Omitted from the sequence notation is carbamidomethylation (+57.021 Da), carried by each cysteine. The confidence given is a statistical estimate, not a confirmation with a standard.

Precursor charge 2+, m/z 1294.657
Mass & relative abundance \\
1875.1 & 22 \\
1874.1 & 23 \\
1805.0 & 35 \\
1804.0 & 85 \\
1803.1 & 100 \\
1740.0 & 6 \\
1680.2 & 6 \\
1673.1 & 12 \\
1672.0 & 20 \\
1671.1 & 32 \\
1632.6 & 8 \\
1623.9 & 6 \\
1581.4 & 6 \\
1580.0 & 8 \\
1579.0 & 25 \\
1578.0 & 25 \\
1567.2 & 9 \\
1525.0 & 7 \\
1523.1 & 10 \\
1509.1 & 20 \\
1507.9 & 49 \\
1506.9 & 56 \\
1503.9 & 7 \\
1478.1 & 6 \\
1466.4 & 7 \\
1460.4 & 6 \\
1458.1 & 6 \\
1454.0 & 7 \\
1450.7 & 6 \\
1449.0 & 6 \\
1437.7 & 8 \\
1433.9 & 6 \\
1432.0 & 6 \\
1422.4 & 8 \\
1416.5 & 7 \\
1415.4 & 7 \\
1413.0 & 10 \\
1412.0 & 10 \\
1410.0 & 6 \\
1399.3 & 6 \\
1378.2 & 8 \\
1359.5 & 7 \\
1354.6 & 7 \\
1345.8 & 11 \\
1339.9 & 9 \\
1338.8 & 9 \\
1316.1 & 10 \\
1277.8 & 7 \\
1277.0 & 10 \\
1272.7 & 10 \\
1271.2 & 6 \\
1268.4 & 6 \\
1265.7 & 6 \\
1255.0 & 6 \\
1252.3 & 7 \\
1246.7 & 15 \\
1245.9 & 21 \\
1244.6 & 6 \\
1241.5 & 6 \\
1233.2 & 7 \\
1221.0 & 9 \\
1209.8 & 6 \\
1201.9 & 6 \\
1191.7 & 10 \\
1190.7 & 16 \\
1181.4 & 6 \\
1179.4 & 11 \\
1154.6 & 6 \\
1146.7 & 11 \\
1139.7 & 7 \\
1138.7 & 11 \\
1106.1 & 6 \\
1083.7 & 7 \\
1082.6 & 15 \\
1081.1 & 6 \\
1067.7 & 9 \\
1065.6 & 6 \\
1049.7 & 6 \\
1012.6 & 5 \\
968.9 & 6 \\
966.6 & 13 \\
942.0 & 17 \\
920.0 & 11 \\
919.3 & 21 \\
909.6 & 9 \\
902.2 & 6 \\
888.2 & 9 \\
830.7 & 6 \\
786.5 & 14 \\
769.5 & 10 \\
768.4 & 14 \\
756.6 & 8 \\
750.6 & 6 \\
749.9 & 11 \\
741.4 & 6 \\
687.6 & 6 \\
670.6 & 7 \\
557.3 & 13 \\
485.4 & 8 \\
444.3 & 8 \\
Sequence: QAQSAASAAPGAAPAEAATGPAALLPDGR 0.99
Formula: C109H178N34O39
Calculated monoisotopic mass: 2587.2990 Da
From protein: HotDog ACOT-type domain-containing protein (CHLRE_01g037350v5, A0A2K3E750)
Measured neutral mass: 2587.299 Da
Stretches of unproven order: Q1-A8, P10-A12, P21-A22, P26-R29
Assigned peaks: y4 = 444.3, y5 or b6 = 557.3, y6 = 670.6, a8 = 687.6, y7 = 741.4, b9-H2O = 768.4, b9 = 786.5, y20++ = 902.2, y9 = 909.6, y10 = 966.6, y11-H2O = 1049.7, b13-NH3 = 1065.6, y11 = 1067.7, b13 = 1082.6, b13 isotope = 1083.7, y12 = 1138.7, y12 isotope = 1139.7, y13 = 1209.8, y14 = 1338.8, y14 isotope = 1339.9, y15 = 1410.0, b17 = 1450.7, b18-H2O = 1503.9, y16 = 1506.9, y16 isotope = 1507.9, y17 = 1578.0, y17 isotope = 1579.0, y20 = 1803.1, y20 isotope = 1804.0, y21 = 1874.1, y21 isotope = 1875.1

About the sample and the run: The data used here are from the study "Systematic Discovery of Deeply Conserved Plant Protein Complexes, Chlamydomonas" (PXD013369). Species: Chlamydomonas reinhardtii. Conditions of this sample: run type: fraction series; strain: UTEX 2337 (cell wall-less); material: whole cells; extract: nuclear extract (CelLytic PN kit); method: size exclusion fractionation (BioSep-SEC-s4000), Orbitrap Fusion; fraction: 27. Enzyme: trypsin. Expect fragment mass errors of up to 0.5 m/z.